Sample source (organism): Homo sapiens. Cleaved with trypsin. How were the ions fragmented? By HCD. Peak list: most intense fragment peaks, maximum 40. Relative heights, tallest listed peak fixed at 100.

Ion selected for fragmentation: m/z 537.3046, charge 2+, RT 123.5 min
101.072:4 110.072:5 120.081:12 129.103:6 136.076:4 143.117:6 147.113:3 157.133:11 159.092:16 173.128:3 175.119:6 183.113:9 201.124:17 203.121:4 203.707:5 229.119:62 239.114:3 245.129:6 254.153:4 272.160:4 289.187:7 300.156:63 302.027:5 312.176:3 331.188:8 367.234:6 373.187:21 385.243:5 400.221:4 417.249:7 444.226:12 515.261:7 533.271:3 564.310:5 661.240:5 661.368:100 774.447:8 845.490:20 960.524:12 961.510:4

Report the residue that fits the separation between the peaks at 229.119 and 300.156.
With a residue mass of 71.037, alanine (A) matches the gap of 71.037.

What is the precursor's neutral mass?
Subtract 1.00728 from the m/z and multiply the result by 2: 1072.595 Da.

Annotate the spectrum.
147.113 → y1 +K
289.187 → y3 +AA
417.249 → y4 +Q
564.310 → y5 +F
661.368 → y6 +P
331.188 → y6(2+)
774.447 → y7 +L
845.490 → y8 +A
960.524 → y9 +D
229.119 → b2 +LD
300.156 → b3 +A
129.103 → y1-H2O
400.221 → y4-NH3
201.124 → a2
272.160 → a3
245.129 → PF internal
373.187 → PFQ internal
444.226 → PFQA internal
515.261 → PFQAA internal
101.072 → imm(Q)
120.081 → imm(F)

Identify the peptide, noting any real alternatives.
LDALPFQAAK [99%]

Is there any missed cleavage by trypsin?
The peptide contains none.

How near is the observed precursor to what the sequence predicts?
The error is +2.7 ppm, given a calculated m/z of 537.3031.

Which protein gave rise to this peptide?
Nebulin-related-anchoring protein (NRAP, Q86VF7), residues 1045 to 1054.

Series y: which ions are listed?
y1, y3, y4, y5, y6, y7, y8 and y9.